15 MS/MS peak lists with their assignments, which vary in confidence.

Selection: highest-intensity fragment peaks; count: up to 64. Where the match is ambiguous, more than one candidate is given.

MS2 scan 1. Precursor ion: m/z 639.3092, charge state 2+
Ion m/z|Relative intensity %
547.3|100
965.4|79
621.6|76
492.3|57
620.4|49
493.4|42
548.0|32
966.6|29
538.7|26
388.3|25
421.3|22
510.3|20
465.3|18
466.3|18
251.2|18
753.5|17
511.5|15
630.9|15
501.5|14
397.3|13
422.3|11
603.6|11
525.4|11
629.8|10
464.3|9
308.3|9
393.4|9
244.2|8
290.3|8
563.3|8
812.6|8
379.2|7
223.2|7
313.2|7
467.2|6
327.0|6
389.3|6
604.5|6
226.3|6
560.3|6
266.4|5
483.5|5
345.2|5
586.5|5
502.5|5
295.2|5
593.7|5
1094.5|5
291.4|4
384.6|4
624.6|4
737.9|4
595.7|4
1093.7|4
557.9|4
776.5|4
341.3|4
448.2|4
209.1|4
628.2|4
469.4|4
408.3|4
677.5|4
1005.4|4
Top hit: SPKPDTADQYR
Match confidence: fair, 80%
Ions assigned:
547.3: y9²⁺
965.4: y8
966.6: y8+i
753.5: y6
525.4: b5
393.4: b4-NH3
563.3: y4-H2O
812.6: b8
313.2: b3
327.0: y5²⁺
483.5: y8²⁺
295.2: b3-H2O
1093.7: y9
448.2: y3-H2O

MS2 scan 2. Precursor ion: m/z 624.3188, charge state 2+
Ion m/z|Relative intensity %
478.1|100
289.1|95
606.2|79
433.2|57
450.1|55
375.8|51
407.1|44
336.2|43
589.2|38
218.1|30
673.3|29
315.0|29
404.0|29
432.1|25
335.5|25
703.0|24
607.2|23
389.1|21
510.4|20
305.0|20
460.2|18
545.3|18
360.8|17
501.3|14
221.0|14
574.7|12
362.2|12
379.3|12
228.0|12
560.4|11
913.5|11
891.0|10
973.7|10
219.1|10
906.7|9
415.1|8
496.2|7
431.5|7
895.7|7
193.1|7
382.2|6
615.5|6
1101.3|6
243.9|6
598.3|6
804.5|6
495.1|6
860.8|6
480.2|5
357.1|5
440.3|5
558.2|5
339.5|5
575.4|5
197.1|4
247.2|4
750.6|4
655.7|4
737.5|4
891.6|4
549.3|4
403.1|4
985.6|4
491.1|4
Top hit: DLQSMQPLSTK
Match confidence: good, 90%
Precursor error: +0.2 ppm; Intensity explained: 11%; Bonds covered: 6 of 10
Ions assigned:
673.3: y6
703.0: b6
510.4: y9²⁺
545.3: y5
913.5: b8
615.5: parent-H2O²⁺
804.5: y7
357.1: b3
558.2: b5-NH3
891.6: y8

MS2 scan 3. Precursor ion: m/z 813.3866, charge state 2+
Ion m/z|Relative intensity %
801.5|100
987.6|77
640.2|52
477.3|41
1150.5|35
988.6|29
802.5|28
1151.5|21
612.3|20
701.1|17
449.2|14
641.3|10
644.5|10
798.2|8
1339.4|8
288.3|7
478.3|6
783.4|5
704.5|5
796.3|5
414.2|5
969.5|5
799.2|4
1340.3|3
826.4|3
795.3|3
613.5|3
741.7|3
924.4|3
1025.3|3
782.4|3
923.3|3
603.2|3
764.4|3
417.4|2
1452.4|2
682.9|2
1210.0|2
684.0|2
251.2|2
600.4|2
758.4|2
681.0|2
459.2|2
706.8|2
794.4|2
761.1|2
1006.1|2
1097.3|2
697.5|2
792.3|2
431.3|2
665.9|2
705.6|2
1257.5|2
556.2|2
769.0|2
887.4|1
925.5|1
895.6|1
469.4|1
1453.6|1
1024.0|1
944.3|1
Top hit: no peptide assigned

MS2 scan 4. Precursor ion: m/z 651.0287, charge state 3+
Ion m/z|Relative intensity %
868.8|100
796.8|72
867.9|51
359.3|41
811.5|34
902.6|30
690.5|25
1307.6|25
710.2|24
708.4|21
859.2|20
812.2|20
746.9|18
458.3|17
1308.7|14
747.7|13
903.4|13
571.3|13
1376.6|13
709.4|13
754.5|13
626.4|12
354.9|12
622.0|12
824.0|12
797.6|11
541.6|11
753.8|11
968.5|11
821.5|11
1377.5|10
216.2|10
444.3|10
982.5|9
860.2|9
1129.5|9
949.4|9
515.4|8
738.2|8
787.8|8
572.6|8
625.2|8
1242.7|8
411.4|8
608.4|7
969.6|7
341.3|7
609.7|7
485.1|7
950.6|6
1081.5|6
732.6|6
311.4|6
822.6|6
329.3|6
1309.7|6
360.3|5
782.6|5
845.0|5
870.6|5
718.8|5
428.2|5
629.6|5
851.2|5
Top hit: no peptide assigned

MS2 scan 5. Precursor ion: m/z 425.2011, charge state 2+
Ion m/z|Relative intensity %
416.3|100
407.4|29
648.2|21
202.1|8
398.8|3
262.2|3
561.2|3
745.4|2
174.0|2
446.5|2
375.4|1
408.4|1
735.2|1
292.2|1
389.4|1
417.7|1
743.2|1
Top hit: NSDTGIDK
Match confidence: good, 85%
Precursor error: +0.1 ppm; Intensity explained: 73%; Bonds covered: 2 of 7; Taxon: Oryza sativa
Ions assigned:
416.3: parent-H2O²⁺
648.2: y6
202.1: b2
262.2: y2

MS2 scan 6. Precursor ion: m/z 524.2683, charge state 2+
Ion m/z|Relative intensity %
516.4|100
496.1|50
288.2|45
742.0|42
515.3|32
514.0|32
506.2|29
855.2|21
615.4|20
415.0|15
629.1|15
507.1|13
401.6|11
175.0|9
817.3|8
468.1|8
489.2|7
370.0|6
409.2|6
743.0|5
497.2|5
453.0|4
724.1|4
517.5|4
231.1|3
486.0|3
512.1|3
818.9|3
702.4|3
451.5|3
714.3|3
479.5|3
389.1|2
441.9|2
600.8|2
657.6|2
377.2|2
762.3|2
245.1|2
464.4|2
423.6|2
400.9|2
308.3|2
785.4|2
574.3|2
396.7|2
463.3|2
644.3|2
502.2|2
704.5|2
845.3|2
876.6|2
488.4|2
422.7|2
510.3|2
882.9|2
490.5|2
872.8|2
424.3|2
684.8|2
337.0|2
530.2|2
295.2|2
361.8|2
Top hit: ETDSVDILR
Match confidence: good, 95%
Precursor error: -2.2 ppm; Intensity explained: 45%; Bonds covered: 6 of 8
Ions assigned:
516.4: y4
288.2: y2
515.3: parent-H2O²⁺
615.4: y5
415.0: b4-H2O
629.1: b6-H2O
175.0: y1
817.3: y7
409.2: y7²⁺
517.5: y4+i
231.1: b2
702.4: y6
308.3: y5²⁺

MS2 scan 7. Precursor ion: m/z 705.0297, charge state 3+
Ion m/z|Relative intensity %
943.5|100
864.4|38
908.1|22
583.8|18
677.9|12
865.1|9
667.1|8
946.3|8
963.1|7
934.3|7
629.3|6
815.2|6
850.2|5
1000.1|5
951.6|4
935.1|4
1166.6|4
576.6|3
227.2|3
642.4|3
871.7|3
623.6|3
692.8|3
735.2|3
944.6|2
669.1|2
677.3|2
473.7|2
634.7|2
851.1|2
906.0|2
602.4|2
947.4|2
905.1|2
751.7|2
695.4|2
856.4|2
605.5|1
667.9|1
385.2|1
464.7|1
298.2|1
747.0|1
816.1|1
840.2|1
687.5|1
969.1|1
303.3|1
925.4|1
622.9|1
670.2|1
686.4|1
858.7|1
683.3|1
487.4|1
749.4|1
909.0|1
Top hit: no confident match

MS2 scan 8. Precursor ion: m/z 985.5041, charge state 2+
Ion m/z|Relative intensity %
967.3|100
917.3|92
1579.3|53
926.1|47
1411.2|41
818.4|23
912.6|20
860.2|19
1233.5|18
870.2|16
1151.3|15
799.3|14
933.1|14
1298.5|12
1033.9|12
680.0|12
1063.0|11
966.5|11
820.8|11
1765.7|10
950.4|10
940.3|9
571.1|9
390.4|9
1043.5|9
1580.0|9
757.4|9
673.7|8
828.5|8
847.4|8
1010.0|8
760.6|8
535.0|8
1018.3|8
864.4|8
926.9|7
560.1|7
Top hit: unknown

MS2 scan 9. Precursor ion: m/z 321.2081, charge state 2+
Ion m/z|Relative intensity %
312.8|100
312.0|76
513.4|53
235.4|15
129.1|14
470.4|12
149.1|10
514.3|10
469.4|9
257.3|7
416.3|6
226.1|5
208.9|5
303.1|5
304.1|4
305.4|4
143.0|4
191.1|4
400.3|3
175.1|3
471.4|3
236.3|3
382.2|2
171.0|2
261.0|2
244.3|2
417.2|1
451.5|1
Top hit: none found

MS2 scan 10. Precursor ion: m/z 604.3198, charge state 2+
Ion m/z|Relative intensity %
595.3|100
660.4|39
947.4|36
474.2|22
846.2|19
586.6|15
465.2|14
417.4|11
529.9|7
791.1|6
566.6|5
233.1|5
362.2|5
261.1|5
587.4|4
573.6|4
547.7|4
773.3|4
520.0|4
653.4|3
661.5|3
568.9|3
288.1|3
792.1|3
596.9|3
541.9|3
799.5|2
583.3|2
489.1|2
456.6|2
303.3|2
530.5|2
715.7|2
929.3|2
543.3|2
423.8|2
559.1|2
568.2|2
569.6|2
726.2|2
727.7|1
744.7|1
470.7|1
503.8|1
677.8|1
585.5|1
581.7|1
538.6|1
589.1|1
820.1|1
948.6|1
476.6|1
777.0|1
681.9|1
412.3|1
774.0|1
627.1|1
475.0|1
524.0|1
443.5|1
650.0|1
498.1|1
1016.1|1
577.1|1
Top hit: LFTWGWNQR
Match confidence: good, 85%
Precursor error: +26.2 ppm; Intensity explained: 71%; Bonds covered: 5 of 8; Taxon: Oryza sativa
Ions assigned:
595.3: parent-H2O²⁺
660.4: y5
947.4: y7
474.2: y7²⁺
846.2: y6
465.2: y7-H2O²⁺
417.4: y3
233.1: a2
362.2: b3
261.1: b2
587.4: b5-H2O
547.7: y8²⁺
773.3: b6-H2O
661.5: y5+i
948.6: y7+i

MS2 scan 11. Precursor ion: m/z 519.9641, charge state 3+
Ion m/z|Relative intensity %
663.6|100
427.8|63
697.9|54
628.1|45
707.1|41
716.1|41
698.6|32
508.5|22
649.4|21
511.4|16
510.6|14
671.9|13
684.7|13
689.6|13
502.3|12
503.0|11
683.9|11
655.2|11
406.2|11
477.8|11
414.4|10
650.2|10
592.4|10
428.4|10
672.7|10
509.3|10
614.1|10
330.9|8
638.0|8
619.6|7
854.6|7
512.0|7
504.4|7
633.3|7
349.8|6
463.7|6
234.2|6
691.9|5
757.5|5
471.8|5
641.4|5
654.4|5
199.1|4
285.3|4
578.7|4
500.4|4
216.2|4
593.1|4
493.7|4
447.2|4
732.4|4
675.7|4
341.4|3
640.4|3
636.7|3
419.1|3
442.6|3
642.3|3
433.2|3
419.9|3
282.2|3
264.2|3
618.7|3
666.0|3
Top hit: no confident match

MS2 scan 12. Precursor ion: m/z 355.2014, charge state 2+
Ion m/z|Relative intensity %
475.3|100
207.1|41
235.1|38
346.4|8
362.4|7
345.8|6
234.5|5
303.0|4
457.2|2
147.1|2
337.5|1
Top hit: YALTGGK
Match confidence: fair, 70%
Ions assigned:
475.3: y5
207.1: a2
235.1: b2
362.4: y4
457.2: y5-H2O
147.1: y1

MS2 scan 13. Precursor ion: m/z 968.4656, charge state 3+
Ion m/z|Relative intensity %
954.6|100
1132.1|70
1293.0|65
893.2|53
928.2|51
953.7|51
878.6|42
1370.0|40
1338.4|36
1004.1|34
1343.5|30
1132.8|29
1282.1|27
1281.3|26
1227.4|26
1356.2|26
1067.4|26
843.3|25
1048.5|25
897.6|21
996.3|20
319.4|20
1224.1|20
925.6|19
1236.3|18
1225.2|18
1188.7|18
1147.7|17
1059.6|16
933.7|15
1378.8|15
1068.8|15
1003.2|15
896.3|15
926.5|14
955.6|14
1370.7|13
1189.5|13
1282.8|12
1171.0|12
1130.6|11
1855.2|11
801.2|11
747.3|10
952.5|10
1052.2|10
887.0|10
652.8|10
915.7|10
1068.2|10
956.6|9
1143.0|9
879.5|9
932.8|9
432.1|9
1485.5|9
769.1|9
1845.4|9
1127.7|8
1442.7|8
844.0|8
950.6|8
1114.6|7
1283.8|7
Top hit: VLVEQGGDSTADAIEEAAVDGEDSILTAK
Match confidence: good, 90%
Precursor error: -6.2 ppm; Intensity explained: 30%; Bonds covered: 9 of 28; Taxon: Oryza sativa
Ions assigned:
1293.0: b26²⁺
928.2: b19²⁺
878.6: b18²⁺
1370.0: b28-H2O²⁺
1343.5: b27²⁺
843.3: b17²⁺
1048.5: y10
319.4: y3
1147.7: y11
933.7: y9
1171.0: b24-H2O²⁺
1130.6: y11-NH3 or y23-H2O²⁺
747.3: y7
432.1: y4
1485.5: b15
1127.7: b23-H2O²⁺
950.6: y19-H2O²⁺

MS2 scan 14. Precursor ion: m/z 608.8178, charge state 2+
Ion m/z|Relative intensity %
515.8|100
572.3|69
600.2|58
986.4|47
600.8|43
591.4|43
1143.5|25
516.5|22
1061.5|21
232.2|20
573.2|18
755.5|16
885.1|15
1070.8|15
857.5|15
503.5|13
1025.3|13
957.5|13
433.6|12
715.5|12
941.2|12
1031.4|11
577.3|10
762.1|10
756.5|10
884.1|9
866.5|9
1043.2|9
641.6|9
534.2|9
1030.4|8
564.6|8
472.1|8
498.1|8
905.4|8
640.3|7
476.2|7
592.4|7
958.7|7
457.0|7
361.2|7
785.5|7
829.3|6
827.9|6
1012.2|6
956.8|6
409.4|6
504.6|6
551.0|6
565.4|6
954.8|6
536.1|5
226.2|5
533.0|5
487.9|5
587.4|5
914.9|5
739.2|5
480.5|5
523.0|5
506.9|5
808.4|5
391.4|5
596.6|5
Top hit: SVFQDHNLEK
Match confidence: good, 95%
Precursor error: +26.8 ppm; Intensity explained: 29%; Bonds covered: 5 of 9; Taxon: Oryza sativa
Ions assigned:
515.8: y8²⁺
600.2: parent-H2O²⁺
755.5: y6
1070.8: b9
503.5: y4
433.6: y7-H2O²⁺
577.3: b5
756.5: y6+i
866.5: y7-NH3
1030.4: y8
504.6: y4+i

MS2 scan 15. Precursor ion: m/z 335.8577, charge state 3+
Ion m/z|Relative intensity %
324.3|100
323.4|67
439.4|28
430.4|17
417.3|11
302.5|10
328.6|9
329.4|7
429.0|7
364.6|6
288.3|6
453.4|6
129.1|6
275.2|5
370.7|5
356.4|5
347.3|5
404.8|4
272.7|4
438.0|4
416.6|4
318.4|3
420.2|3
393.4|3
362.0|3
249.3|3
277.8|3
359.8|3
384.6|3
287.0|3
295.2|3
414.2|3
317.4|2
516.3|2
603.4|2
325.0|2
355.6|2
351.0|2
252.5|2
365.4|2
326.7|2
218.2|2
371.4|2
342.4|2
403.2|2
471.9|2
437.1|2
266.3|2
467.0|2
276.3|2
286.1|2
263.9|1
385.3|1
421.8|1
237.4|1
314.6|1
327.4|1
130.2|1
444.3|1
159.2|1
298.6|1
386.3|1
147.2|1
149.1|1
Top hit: KHHSVELR
Match confidence: firm, 98%
Precursor error: -0.3 ppm; Intensity explained: 19%; Bonds covered: 5 of 7
Ions assigned:
439.4: y7²⁺
430.4: y7-H2O²⁺
417.3: y3
302.5: y5²⁺
288.3: y2
516.3: y4
603.4: y5

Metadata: The sample was prepared from Oryza sativa. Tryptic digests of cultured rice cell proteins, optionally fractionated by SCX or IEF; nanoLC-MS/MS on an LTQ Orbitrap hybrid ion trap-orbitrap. Enzymatic digestion was performed using trypsin. Data were collected on LTQ Orbitrap. The fragment scans are low resolution (about ±0.5 m/z).